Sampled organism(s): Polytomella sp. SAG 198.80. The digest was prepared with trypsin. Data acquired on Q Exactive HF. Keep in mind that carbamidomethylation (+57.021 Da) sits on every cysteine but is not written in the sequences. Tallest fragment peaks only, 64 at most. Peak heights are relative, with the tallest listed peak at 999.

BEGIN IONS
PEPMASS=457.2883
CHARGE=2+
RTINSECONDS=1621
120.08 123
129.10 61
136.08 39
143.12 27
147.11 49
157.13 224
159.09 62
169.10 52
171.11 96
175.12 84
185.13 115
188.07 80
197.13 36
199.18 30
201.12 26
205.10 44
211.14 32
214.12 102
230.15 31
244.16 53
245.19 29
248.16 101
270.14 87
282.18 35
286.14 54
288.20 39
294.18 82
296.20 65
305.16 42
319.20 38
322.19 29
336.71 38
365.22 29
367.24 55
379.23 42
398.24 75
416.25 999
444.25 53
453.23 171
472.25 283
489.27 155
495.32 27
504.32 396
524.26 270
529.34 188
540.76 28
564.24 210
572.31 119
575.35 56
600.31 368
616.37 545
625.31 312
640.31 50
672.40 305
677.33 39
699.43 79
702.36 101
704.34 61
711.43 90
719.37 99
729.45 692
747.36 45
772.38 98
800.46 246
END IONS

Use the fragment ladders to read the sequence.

Taking the precursor at m/z 457.2883 with its charge of 2+, we get a neutral mass of 912.562 Da.

The y ladder begins at 19.018 (water plus a proton) and is read from the C-terminus:
y1 147.11: +128.09 = K
y2 248.16: +101.05 = T
y3 319.20: +71.04 = A
y4 416.25: +97.05 = P
y5 529.34: +113.09 = L/I
y6 616.37: +87.03 = S
y7 729.45: +113.08 = L/I
Interval from the last y ion to the full peptide (MH+): 184.12 = a gap (could be A + L/I, in either order)

What the steps support is [184.12]LSLPATK; they leave the rest open. I and L are not distinguished.

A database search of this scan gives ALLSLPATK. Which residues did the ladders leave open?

184.12: AL, 184.121 by calculation
Whole peptide: calculated 912.564 Da, measured 912.562.

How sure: confident, 99%
Fragment annotation:
129.10,y1-H2O
147.11,y1
157.13,a2
185.13,b2
230.15,y2-H2O
248.16,y2
270.14,PAT internal
282.18,LPA internal
319.20,y3
367.24,b4-H2O
398.24,y4-H2O
416.25,y4
529.34,y5
616.37,y6
711.43,y7-H2O
729.45,y7
Probable co-eluting peptide: IGAPAPLFK [z=2] - b2 171.11, y2 294.18, y4 504.32, y5 575.35, y6 672.40, y8 800.46